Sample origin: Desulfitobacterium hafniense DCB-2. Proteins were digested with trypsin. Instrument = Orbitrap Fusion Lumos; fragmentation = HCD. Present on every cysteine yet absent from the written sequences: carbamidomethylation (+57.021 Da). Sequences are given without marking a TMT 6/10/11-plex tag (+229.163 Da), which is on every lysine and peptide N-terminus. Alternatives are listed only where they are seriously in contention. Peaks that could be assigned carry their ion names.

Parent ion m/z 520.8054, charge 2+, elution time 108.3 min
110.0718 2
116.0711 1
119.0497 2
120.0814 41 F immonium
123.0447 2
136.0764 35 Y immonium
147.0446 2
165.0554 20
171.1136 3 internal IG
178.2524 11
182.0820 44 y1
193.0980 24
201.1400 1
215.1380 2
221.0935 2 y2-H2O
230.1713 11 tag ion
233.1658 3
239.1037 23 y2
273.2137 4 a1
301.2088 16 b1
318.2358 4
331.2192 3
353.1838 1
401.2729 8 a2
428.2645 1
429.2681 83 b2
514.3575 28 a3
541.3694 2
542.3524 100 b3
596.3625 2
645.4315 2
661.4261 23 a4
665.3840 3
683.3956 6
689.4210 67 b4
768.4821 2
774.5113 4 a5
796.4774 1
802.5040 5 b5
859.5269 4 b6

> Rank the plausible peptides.
AQLFIGY
Confidence: 0.99

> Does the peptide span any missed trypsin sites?
None were missed.

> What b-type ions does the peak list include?
b1, b2, b3, b4, b5 and b6.

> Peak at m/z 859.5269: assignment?
The ion b6 gives the peak at m/z 859.5269; it corresponds to the first 6 residues (AQLFIG), charge 1+.

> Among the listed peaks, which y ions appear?
y1 and y2.